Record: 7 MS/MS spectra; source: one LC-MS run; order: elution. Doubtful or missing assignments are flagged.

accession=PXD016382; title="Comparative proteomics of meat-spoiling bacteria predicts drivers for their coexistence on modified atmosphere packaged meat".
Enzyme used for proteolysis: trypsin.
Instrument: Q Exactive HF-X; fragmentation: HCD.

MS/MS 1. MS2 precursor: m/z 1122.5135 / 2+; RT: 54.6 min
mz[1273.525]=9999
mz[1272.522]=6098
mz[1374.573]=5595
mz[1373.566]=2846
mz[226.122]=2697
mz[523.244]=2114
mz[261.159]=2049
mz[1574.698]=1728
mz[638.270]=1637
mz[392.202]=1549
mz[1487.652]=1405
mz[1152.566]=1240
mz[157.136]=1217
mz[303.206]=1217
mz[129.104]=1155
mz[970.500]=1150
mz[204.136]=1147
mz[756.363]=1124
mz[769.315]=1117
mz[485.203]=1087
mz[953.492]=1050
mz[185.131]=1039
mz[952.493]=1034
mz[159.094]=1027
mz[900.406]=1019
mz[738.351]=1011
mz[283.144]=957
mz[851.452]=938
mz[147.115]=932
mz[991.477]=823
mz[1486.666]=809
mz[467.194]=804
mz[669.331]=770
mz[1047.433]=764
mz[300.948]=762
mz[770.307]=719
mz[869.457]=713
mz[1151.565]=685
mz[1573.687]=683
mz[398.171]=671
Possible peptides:
1) ALSDGPQSLTPENYMDMMNK picked at isotope +2 | 98%
Chemical formula: C93H148N24O34S3
Backbone bonds with an ion: 11 of 19
Source protein: 3-deoxy-7-phosphoheptulonate synthase (aroF, A0AAW9JVY2)
Identified fragments:
mz[1273.525]=9999 "y10 isotope"
mz[1272.522]=6098 "y10"
mz[1374.573]=5595 "y11 isotope"
mz[1373.566]=2846 "y11"
mz[226.122]=2697 "?"
mz[523.244]=2114 "y4"
mz[261.159]=2049 "y2"
mz[1574.698]=1728 "y13 isotope"
mz[638.270]=1637 "y5"
mz[392.202]=1549 "y3"
mz[1487.652]=1405 "?"
mz[1152.566]=1240 "?"
mz[157.136]=1217 "a2"
mz[303.206]=1217 "?"
mz[129.104]=1155 "y1-H2O"
mz[970.500]=1150 "b10"
mz[204.136]=1147 "?"
mz[756.363]=1124 "b8"
mz[769.315]=1117 "y6"
mz[485.203]=1087 "?"
mz[953.492]=1050 "b10-H2O isotope"
mz[185.131]=1039 "b2"
mz[952.493]=1034 "b10-H2O"
mz[159.094]=1027 "?"
mz[900.406]=1019 "?"
mz[738.351]=1011 "b8-H2O"
mz[283.144]=957 "int(GPQ)"
mz[851.452]=938 "?"
mz[147.115]=932 "y1"
mz[991.477]=823 "?"
mz[1486.666]=809 "y12"
mz[467.194]=804 "?"
mz[669.331]=770 "b7"
mz[1047.433]=764 "?"
mz[300.948]=762 "?"
mz[770.307]=719 "?"
mz[869.457]=713 "b9"
mz[1151.565]=685 "?"
mz[1573.687]=683 "y13"
mz[398.171]=671 "int(DGPQ)"

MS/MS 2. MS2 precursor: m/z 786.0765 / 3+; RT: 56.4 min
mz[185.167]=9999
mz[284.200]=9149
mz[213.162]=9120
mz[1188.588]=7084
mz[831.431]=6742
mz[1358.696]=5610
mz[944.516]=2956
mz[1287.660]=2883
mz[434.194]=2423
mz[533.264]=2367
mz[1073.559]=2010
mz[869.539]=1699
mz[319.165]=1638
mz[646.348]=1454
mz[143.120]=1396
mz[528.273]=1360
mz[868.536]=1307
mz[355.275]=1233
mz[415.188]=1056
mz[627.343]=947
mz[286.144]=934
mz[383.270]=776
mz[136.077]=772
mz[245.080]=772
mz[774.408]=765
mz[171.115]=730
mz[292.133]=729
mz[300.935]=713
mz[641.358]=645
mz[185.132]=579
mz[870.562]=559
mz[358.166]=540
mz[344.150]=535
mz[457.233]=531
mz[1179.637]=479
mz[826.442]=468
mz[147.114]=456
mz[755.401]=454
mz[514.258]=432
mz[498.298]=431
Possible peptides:
1) RIEAVTSEEAYLALFEEQTR picked at isotope +1 | 45%
2) another sequence or form | 55%
Identified fragments:
mz[185.167]=9999 "?"
mz[284.200]=9149 "?"
mz[213.162]=9120 "?"
mz[1188.588]=7084 "?"
mz[831.431]=6742 "?"
mz[1358.696]=5610 "?"
mz[944.516]=2956 "?"
mz[1287.660]=2883 "?"
mz[434.194]=2423 "?"
mz[533.264]=2367 "y4"
mz[1073.559]=2010 "?"
mz[869.539]=1699 "?"
mz[319.165]=1638 "?"
mz[646.348]=1454 "?"
mz[143.120]=1396 "?"
mz[528.273]=1360 "?"
mz[868.536]=1307 "?"
mz[355.275]=1233 "?"
mz[415.188]=1056 "?"
mz[627.343]=947 "?"
mz[286.144]=934 "?"
mz[383.270]=776 "?"
mz[136.077]=772 "Imm-Y"
mz[245.080]=772 "?"
mz[774.408]=765 "?"
mz[171.115]=730 "?"
mz[292.133]=729 "?"
mz[300.935]=713 "?"
mz[641.358]=645 "?"
mz[185.132]=579 "?"
mz[870.562]=559 "?"
mz[358.166]=540 "?"
mz[344.150]=535 "?"
mz[457.233]=531 "?"
mz[1179.637]=479 "?"
mz[826.442]=468 "?"
mz[147.114]=456 "?"
mz[755.401]=454 "?"
mz[514.258]=432 "?"
mz[498.298]=431 "?"

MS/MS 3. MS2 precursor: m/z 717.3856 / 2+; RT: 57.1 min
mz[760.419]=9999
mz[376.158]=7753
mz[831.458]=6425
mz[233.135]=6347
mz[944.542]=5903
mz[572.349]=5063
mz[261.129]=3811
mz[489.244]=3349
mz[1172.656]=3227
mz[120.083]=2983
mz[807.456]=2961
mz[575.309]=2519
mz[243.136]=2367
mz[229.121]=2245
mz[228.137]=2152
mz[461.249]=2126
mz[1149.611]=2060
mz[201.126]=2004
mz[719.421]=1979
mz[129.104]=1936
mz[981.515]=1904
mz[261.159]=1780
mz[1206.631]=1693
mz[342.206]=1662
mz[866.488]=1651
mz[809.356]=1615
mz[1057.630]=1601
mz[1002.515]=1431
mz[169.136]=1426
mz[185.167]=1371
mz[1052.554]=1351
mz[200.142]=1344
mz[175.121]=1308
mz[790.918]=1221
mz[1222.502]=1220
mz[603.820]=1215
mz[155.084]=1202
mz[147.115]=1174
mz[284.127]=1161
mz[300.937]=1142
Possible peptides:
1) AGVGPADFFPTLNK | 99%
Chemical formula: C67H100N16O19
Error: +15.0 ppm
Backbone bonds with an ion: 9 of 13
Source protein: Extracellular electron transfer flavoprotein PplA (pplA, A0AAW9K6Z1)
Identified fragments:
mz[760.419]=9999 "?"
mz[376.158]=7753 "?"
mz[831.458]=6425 "?"
mz[233.135]=6347 "?"
mz[944.542]=5903 "?"
mz[572.349]=5063 "y5"
mz[261.129]=3811 "?"
mz[489.244]=3349 "?"
mz[1172.656]=3227 "?"
mz[120.083]=2983 "Imm-F"
mz[807.456]=2961 "?"
mz[575.309]=2519 "y10²⁺"
mz[243.136]=2367 "?"
mz[229.121]=2245 "?"
mz[228.137]=2152 "b3"
mz[461.249]=2126 "?"
mz[1149.611]=2060 "y10"
mz[201.126]=2004 "?"
mz[719.421]=1979 "y6"
mz[129.104]=1936 "y1-H2O"
mz[981.515]=1904 "y8"
mz[261.159]=1780 "y2"
mz[1206.631]=1693 "y11"
mz[342.206]=1662 "?"
mz[866.488]=1651 "y7"
mz[809.356]=1615 "?"
mz[1057.630]=1601 "?"
mz[1002.515]=1431 "?"
mz[169.136]=1426 "?"
mz[185.167]=1371 "?"
mz[1052.554]=1351 "y9"
mz[200.142]=1344 "a3"
mz[175.121]=1308 "?"
mz[790.918]=1221 "?"
mz[1222.502]=1220 "?"
mz[603.820]=1215 "y11²⁺"
mz[155.084]=1202 "?"
mz[147.115]=1174 "y1"
mz[284.127]=1161 "int(PAD)"
mz[300.937]=1142 "?"

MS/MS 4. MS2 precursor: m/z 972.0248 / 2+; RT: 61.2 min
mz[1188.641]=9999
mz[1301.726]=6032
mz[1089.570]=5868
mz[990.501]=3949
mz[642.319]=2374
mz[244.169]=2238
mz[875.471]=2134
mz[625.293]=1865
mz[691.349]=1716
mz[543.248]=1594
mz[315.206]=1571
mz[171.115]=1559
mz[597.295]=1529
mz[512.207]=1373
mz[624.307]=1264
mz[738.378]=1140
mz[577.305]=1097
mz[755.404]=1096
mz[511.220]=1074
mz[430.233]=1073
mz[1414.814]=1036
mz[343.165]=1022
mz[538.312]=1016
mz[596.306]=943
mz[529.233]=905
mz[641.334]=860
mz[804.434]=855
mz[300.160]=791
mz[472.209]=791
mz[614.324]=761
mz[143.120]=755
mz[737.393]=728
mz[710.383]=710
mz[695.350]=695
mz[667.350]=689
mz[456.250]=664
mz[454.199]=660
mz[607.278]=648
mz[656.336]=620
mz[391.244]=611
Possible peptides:
1) VAEN(deam)NLIVVDALNFDAPK | 75%
2) VAENN(deam)LIVVDALNFDAPK | 25%
Source protein: Large ribosomal subunit protein uL4 (rplD, A0AAW9JW07)
Identified fragments under the best match:
mz[1188.641]=9999 "y11"
mz[1301.726]=6032 "y12"
mz[1089.570]=5868 "y10"
mz[990.501]=3949 "y9"
mz[642.319]=2374 "b6"
mz[244.169]=2238 "y2"
mz[875.471]=2134 "y8"
mz[625.293]=1865 "b6-NH3"
mz[691.349]=1716 "y6"
mz[543.248]=1594 "?"
mz[315.206]=1571 "y3"
mz[171.115]=1559 "b2"
mz[597.295]=1529 "?"
mz[512.207]=1373 "b5-NH3"
mz[624.307]=1264 "b6-H2O"
mz[738.378]=1140 "b7-NH3"
mz[577.305]=1097 "y5"
mz[755.404]=1096 "b7"
mz[511.220]=1074 "b5-H2O"
mz[430.233]=1073 "y4"
mz[1414.814]=1036 "y13"
mz[343.165]=1022 "int(N(deam)NL)"
mz[538.312]=1016 "?"
mz[596.306]=943 "?"
mz[529.233]=905 "b5"
mz[641.334]=860 "?"
mz[804.434]=855 "y7"
mz[300.160]=791 "b3"
mz[472.209]=791 "int(EN(deam)NL)"
mz[614.324]=761 "a6"
mz[143.120]=755 "a2"
mz[737.393]=728 "b7-H2O"
mz[710.383]=710 "?"
mz[695.350]=695 "?"
mz[667.350]=689 "?"
mz[456.250]=664 "int(N(deam)NLI)"
mz[454.199]=660 "?"
mz[607.278]=648 "?"
mz[656.336]=620 "?"
mz[391.244]=611 "?"

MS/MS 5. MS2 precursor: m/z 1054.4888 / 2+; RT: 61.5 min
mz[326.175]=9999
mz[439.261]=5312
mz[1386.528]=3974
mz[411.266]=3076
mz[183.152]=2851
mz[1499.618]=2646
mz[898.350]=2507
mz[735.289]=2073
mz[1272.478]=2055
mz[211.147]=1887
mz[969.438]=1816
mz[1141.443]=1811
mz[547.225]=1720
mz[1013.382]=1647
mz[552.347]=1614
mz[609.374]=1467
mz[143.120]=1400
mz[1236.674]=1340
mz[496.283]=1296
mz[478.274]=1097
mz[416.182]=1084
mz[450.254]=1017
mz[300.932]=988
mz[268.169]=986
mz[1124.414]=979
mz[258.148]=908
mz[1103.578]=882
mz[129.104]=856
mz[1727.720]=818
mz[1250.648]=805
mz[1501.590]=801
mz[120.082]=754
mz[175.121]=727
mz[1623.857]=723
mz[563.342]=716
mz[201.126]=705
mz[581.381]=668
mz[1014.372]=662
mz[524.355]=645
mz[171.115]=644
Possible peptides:
1) GIPLDIINMQDYGMMN(-nh3)GDK | 70%
2) another sequence or form | 30%
Identified fragments:
mz[326.175]=9999 "int(PLD)"
mz[439.261]=5312 "int(IPLD)"
mz[1386.528]=3974 "y12"
mz[411.266]=3076 "?"
mz[183.152]=2851 "int(IP-CO)"
mz[1499.618]=2646 "y13"
mz[898.350]=2507 "y8"
mz[735.289]=2073 "y7"
mz[1272.478]=2055 "y11"
mz[211.147]=1887 "int(IP)"
mz[969.438]=1816 "y17²⁺"
mz[1141.443]=1811 "y10"
mz[547.225]=1720 "y5"
mz[1013.382]=1647 "y9"
mz[552.347]=1614 "int(PLDII)"
mz[609.374]=1467 "b6"
mz[143.120]=1400 "a2"
mz[1236.674]=1340 "?"
mz[496.283]=1296 "b5"
mz[478.274]=1097 "b5-H2O"
mz[416.182]=1084 "y4"
mz[450.254]=1017 "?"
mz[300.932]=988 "?"
mz[268.169]=986 "b3"
mz[1124.414]=979 "y10-NH3"
mz[258.148]=908 "?"
mz[1103.578]=882 "?"
mz[129.104]=856 "y1-H2O"
mz[1727.720]=818 "y15"
mz[1250.648]=805 "?"
mz[1501.590]=801 "?"
mz[120.082]=754 "?"
mz[175.121]=727 "?"
mz[1623.857]=723 "?"
mz[563.342]=716 "?"
mz[201.126]=705 "?"
mz[581.381]=668 "?"
mz[1014.372]=662 "?"
mz[524.355]=645 "?"
mz[171.115]=644 "b2"

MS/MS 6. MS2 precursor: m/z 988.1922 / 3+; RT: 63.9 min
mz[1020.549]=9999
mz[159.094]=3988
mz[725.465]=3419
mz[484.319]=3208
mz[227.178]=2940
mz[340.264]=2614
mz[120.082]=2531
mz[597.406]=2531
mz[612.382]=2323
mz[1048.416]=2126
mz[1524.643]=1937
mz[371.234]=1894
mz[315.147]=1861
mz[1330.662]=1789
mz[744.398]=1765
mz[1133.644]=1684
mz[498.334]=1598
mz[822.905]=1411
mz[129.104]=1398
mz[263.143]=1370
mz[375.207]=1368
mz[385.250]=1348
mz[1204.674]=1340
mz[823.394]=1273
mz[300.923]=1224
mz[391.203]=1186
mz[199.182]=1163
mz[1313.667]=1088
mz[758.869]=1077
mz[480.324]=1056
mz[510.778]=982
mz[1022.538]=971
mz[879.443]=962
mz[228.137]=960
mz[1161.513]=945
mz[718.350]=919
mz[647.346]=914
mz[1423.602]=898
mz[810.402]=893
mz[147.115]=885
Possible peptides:
1) LVSHPNFAETSFWQLAIPIYTNEVGK picked at isotope +1 | 90%
Chemical formula: C139H205N33O39
Backbone bonds with an ion: 8 of 25
Source protein: PucR family transcriptional regulator (RAK27_17025, A0AAW9JYG8)
Identified fragments:
mz[1020.549]=9999 "y9"
mz[159.094]=3988 "Imm-W"
mz[725.465]=3419 "?"
mz[484.319]=3208 "?"
mz[227.178]=2940 "?"
mz[340.264]=2614 "?"
mz[120.082]=2531 "Imm-F"
mz[597.406]=2531 "?"
mz[612.382]=2323 "?"
mz[1048.416]=2126 "?"
mz[1524.643]=1937 "?"
mz[371.234]=1894 "?"
mz[315.147]=1861 "?"
mz[1330.662]=1789 "b12"
mz[744.398]=1765 "?"
mz[1133.644]=1684 "y10"
mz[498.334]=1598 "?"
mz[822.905]=1411 "b14²⁺"
mz[129.104]=1398 "y1-H2O"
mz[263.143]=1370 "?"
mz[375.207]=1368 "?"
mz[385.250]=1348 "?"
mz[1204.674]=1340 "y11"
mz[823.394]=1273 "?"
mz[300.923]=1224 "?"
mz[391.203]=1186 "?"
mz[199.182]=1163 "?"
mz[1313.667]=1088 "?"
mz[758.869]=1077 "b13²⁺"
mz[480.324]=1056 "?"
mz[510.778]=982 "y9²⁺"
mz[1022.538]=971 "?"
mz[879.443]=962 "b15²⁺"
mz[228.137]=960 "?"
mz[1161.513]=945 "?"
mz[718.350]=919 "int(PIYTNE)"
mz[647.346]=914 "y6"
mz[1423.602]=898 "?"
mz[810.402]=893 "?"
mz[147.115]=885 "y1"

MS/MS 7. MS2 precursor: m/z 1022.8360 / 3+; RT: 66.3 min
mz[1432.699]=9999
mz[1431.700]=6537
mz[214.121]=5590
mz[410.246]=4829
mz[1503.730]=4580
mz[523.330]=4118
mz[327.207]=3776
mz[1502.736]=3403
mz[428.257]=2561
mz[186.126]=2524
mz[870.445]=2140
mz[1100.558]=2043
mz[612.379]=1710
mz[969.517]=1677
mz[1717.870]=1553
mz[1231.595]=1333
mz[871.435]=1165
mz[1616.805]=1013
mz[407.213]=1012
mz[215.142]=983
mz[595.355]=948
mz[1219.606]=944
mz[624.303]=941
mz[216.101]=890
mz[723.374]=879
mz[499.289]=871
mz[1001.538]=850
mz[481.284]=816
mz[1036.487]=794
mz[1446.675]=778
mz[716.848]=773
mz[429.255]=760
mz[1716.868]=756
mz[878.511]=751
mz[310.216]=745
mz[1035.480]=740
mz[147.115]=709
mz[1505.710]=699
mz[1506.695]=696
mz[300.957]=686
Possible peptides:
1) VTEDYQSLHFNTAISQMMVFVNEAYK picked at isotope +1 | 90%
Chemical formula: C137H205N33O43S2
Backbone bonds with an ion: 9 of 25
Identified fragments:
mz[1432.699]=9999 "?"
mz[1431.700]=6537 "?"
mz[214.121]=5590 "?"
mz[410.246]=4829 "?"
mz[1503.730]=4580 "?"
mz[523.330]=4118 "?"
mz[327.207]=3776 "?"
mz[1502.736]=3403 "?"
mz[428.257]=2561 "?"
mz[186.126]=2524 "?"
mz[870.445]=2140 "y7"
mz[1100.558]=2043 "y9"
mz[612.379]=1710 "?"
mz[969.517]=1677 "y8"
mz[1717.870]=1553 "?"
mz[1231.595]=1333 "y10"
mz[871.435]=1165 "?"
mz[1616.805]=1013 "?"
mz[407.213]=1012 "?"
mz[215.142]=983 "?"
mz[595.355]=948 "?"
mz[1219.606]=944 "?"
mz[624.303]=941 "y5"
mz[216.101]=890 "?"
mz[723.374]=879 "y6"
mz[499.289]=871 "?"
mz[1001.538]=850 "?"
mz[481.284]=816 "?"
mz[1036.487]=794 "?"
mz[1446.675]=778 "y12"
mz[716.848]=773 "?"
mz[429.255]=760 "?"
mz[1716.868]=756 "?"
mz[878.511]=751 "?"
mz[310.216]=745 "?"
mz[1035.480]=740 "?"
mz[147.115]=709 "y1"
mz[1505.710]=699 "?"
mz[1506.695]=696 "b13"
mz[300.957]=686 "?"